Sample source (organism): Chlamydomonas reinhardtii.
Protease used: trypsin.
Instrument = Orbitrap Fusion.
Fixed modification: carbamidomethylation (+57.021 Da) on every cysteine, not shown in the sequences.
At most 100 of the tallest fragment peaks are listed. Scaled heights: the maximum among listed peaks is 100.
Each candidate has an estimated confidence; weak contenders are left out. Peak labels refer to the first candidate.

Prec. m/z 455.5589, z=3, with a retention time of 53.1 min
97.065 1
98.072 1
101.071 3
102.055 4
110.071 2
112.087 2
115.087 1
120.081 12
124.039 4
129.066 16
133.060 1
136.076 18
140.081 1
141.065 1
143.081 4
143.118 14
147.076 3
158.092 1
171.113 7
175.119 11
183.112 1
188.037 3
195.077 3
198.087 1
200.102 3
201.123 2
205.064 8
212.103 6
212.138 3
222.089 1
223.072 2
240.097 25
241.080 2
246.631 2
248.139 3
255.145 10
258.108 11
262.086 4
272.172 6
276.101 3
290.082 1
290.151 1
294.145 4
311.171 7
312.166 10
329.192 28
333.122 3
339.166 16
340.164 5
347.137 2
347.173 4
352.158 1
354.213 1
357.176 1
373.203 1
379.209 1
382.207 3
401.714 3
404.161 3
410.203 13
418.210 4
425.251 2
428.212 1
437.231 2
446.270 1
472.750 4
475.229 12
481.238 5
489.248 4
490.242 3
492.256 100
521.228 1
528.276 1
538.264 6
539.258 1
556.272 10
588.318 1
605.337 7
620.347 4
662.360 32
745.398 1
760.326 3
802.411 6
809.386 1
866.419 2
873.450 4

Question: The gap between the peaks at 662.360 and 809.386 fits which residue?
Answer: That is a gap of 147.026, so it matches methionine (M) with oxidation (residue mass 147.035).

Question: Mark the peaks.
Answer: {"y(1) +R": 175.12, "y(2) +P": 272.17, "y(3) +G": 329.19, "y(4) +Y": 492.26, "y(4)^2+": 246.63, "y(5) +I": 605.34, "y(6) +G": 662.36, "y(7) +M[Oxidation]": 809.39, "y(8) +G": 866.42, "b(2) +EQ": 258.11, "b(3) +V": 357.18, "b(4) +A": 428.21, "b(6) +AG": 556.27, "b(8) +M[Oxidation]G": 760.33, "y(1)-NH3": 158.09, "y(2)-NH3": 255.15, "y(3)-NH3": 312.17, "y(4)-NH3": 475.23, "y(5)-NH3": 588.32, "y(7)-CH4SO": 745.40, "y(9)-CH4SO": 873.45, "b(2)-H2O": 240.10, "b(2)-NH3": 241.08, "b(3)-H2O": 339.17, "b(4)-H2O": 410.20, "b(5)-H2O": 481.24, "b(6)-H2O": 538.26, "a(1)": 102.06, "a(6)": 528.28, "AA-CO internal": 115.09, "AG internal": 129.07, "AA internal": 143.08, "VA-CO internal": 143.12, "VA internal": 171.11, "AAG internal": 200.10, "GM[Oxidation] internal": 205.06, "GM[Oxidation]G internal": 262.09, "AGM[Oxidation] internal": 276.10, "AGM[Oxidation]G internal": 333.12, "AAGM[Oxidation] internal": 347.14, "Imm-Q": 101.07, "Imm-R-NH3": 112.09, "Imm-Y": 136.08}

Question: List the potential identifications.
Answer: EQVAAGM[Oxidation]GIYGPR
Reliability: secure, 99%

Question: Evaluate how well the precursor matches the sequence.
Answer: theoretical_mz=455.5591; error=-0.4 ppm.

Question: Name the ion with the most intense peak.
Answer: m/z: 492.256 | Ion: y(4) | Description: the last 4 residues (YGPR), charge 1+

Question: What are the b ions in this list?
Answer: b2, b3, b4, b6 and b8.

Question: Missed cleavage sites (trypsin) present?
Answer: Missed cleavages: none.